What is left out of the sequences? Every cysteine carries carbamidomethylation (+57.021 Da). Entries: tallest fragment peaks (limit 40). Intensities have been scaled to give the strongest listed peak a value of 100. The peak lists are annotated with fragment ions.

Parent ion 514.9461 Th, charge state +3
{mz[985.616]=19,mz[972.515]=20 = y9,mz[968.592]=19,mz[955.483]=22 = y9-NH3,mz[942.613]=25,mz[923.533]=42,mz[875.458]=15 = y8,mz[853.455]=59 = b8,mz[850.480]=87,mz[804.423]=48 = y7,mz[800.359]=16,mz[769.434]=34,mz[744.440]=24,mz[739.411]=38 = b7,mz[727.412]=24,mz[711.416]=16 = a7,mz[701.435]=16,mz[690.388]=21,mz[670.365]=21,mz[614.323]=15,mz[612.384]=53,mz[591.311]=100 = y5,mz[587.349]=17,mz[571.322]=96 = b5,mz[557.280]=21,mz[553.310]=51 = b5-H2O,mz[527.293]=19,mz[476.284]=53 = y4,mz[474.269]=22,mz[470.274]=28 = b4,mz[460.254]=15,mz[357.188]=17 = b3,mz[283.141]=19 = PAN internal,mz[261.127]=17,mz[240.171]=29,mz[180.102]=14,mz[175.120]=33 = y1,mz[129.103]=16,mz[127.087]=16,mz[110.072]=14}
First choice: RAEITPANVDTVTR
Reliability: high, 99%
Next best: none close
Calculated mass: 1541.8162 Da | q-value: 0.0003 | Source protein: 2,3,4,5-tetrahydropyridine-2,6-dicarboxylate N-succinyltransferase (dapD, A0A330G958) | Measured neutral mass: 1541.816 Da

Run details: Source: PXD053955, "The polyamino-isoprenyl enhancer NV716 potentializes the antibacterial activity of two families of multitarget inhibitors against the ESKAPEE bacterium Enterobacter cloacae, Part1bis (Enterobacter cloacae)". Derived from Enterobacter cloacae. Sample details: strain: ATCC 23355; material: cell lysate; extract: streptavidin enrichment of click-labelled proteins. Digestion protease: trypsin. Acquired on Q Exactive Plus. Charge deconvolution was applied to those fragments whose charge was readable.